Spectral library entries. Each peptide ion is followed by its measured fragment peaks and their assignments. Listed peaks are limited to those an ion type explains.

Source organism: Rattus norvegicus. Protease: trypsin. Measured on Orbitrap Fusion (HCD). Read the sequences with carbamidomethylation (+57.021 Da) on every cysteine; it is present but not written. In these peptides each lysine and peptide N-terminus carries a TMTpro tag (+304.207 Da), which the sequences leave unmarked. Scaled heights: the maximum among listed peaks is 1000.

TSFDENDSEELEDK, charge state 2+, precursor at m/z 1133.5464
305.214 | 559 = intact tag
378.267 | 107 = a1
406.262 | 422 = b1
451.320 | 1000 = y1
493.293 | 211 = b2
566.346 | 351 = y2
612.366 | 141 = a3
622.350 | 125 = b3-H2O
640.363 | 135 = b3
695.389 | 324 = y3
755.388 | 605 = b4
808.473 | 311 = y4
884.429 | 143 = b5
937.514 | 116 = y5
998.474 | 127 = b6
1113.502 | 229 = b7
1124.535 | 174 = parent-H2O(2+)
1153.592 | 259 = y7
1268.614 | 105 = y8
1329.577 | 97 = b9
1458.609 | 144 = b10
Conf.: 0.99

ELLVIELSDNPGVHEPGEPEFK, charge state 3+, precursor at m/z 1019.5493
120.081 | 94 = immonium F
155.081 | 125 = internal PG
212.103 | 86 = internal NP
227.103 | 90 = internal EP
239.114 | 150 = internal HE-CO
249.098 | 131 = internal HE-H2O
267.109 | 323 = internal HE
284.124 | 94 = internal EPG
305.214 | 282 = intact tag
391.209 | 111 = internal PGVH
434.257 | 506 = b1
451.320 | 832 = y1
519.346 | 77 = a2
520.251 | 188 = internal PGVHE
547.341 | 358 = b2
598.388 | 423 = y2
632.430 | 122 = a3
660.425 | 720 = b3
687.354 | 88 = y9(2+)
731.497 | 70 = a4
759.493 | 916 = b4
813.927 | 86 = y12(2+)
824.483 | 881 = y4
872.577 | 344 = b5
1001.619 | 488 = b6
1010.547 | 84 = y6
1107.599 | 1000 = y7
1114.703 | 150 = b7
1218.631 | 91 = y8-H2O
1236.646 | 88 = y8
1316.762 | 124 = b9
1430.806 | 109 = b10
Conf.: 0.99

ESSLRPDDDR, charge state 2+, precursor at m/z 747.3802
158.092 | 111 = y1-NH3
175.119 | 1000 = y1
273.119 | 106 = y2-NH3
290.146 | 920 = y2
305.214 | 216 = intact tag
387.162 | 69 = y3-H2O
405.173 | 296 = y3
434.257 | 168 = b1
545.297 | 109 = b7(2+)
599.242 | 68 = y5-H2O
602.810 | 140 = b8(2+)
617.253 | 117 = y5
660.323 | 590 = b9(2+)
738.373 | 827 = parent-H2O(2+)
877.511 | 71 = b5
1089.583 | 280 = b7
1187.588 | 82 = b8-NH3
1204.611 | 451 = b8
1319.634 | 271 = b9
Conf.: 0.98